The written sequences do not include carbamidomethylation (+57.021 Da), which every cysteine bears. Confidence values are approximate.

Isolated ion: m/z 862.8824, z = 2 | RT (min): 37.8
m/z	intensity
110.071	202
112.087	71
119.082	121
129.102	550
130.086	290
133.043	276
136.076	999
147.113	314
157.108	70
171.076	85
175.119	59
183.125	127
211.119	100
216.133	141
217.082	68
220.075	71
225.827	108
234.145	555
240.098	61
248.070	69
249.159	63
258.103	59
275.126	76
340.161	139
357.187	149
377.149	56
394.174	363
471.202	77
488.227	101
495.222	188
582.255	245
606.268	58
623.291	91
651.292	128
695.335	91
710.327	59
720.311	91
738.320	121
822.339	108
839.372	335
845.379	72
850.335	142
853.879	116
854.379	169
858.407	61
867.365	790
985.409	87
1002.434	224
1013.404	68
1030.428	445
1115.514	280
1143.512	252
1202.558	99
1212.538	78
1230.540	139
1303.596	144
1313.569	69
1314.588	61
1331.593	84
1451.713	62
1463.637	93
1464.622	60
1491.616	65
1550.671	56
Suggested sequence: RAEMYSEYLSTCSK
Confidence: very strong, 99%
Formula: C72H113N19O26S2 | Mass error: -2.5 ppm | Bond coverage: 11 of 13 | Source protein: AT-rich interactive domain-containing protein 2 (ARID2, Q68CP9) | Taxon: Homo sapiens | Termini: one end was not made by the enzyme
Marked peaks:
imm. Y	136.076
b7	867.365
y2	234.145
y1-H2O	129.102
b8	1030.428
y3	394.174
a7	839.372
y1	147.113
y1-NH3	130.086
a9	1115.514
imm. C(cam)	133.043
b9	1143.512
y5	582.255
a8	1002.434
y4	495.222
precursor-H2O²⁺ isotope	854.379
b3	357.187
a11	1303.596
b7-NH3	850.335
y2-H2O	216.133
b10	1230.540
b3-NH3	340.161
b5	651.292
b6	738.320
precursor-H2O²⁺	853.879
b4	488.227
b2-NH3	211.119
y6	695.335
b6-H2O	720.311
b11	1331.593
b10-H2O	1212.538
b4-NH3	471.202
int(CS-CO)	220.075
imm. R-NH3	112.087
b11-H2O	1313.569
int(CS)	248.070
int(SE)	217.082
b8-NH3	1013.404
b12	1491.616
y7	858.407
a6	710.327
y3-NH3	377.149

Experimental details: The sample was taken from Homo sapiens. Conditions of this sample: strain: Expi293F; material: purified recombinant PBAF complex bound to acetylated nucleosome; treatment: DSS cross-linking with ADP-BeF3. The peptides come from proteins digested with trypsin. Fragment spectra were generated by HCD and measured on Q Exactive.